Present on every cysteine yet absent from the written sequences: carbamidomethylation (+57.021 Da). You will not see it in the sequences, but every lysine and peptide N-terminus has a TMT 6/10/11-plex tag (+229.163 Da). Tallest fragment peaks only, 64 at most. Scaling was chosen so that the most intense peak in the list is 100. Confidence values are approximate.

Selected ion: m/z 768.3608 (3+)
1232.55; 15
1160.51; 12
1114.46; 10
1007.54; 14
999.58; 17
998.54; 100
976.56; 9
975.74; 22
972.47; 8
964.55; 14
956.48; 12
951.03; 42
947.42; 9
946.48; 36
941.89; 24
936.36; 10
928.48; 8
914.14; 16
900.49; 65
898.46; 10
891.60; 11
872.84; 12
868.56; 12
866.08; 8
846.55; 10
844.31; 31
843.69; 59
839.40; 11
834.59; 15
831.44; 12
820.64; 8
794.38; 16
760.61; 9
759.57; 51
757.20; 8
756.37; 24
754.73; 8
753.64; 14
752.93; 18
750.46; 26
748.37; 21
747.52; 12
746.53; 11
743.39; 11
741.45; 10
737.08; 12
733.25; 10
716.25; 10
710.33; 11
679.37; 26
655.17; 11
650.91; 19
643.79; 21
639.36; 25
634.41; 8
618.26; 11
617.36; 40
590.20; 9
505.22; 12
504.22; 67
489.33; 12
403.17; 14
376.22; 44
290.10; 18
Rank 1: FYVEACDDGADDVLTIDR
Conf.: 0.99
Mods: only the fixed ones | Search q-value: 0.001 | Source protein: Phosphatidylinositol-3-phosphatase SAC1 (SACM1L, Q9NTJ5) | Order not fixed by the main ion series: F1-V3, E4-A5, C6-D7, D8-A10, D17-R18
Annotation: [(290.10, "y2"), (403.17, "y3"), (504.22, "y4"), (505.22, "y4 M+1"), (617.36, "y5"), (618.26, "y5 M+1"), (639.36, "b3"), (643.79, "b9(2+) or y12-H2O(2+)"), (679.37, "b10(2+)"), (737.08, "b11(2+)"), (794.38, "b12(2+)"), (831.44, "y7"), (839.40, "b5"), (843.69, "b13(2+)"), (900.49, "b14(2+)"), (928.48, "y8-H2O"), (941.89, "b15-H2O(2+)"), (946.48, "y8"), (947.42, "y8 M+1"), (951.03, "b15(2+)"), (998.54, "b16-H2O(2+)"), (1007.54, "b16(2+)"), (1114.46, "b7")]

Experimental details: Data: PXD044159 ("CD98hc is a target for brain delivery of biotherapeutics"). Species: Homo sapiens. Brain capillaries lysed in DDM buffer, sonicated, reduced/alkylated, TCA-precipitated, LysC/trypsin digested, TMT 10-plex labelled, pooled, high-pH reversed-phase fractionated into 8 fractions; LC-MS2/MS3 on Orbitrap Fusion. The proteins were cleaved with trypsin. Measured on Orbitrap Fusion (CID). Fragment m/z values are accurate only to about 0.5.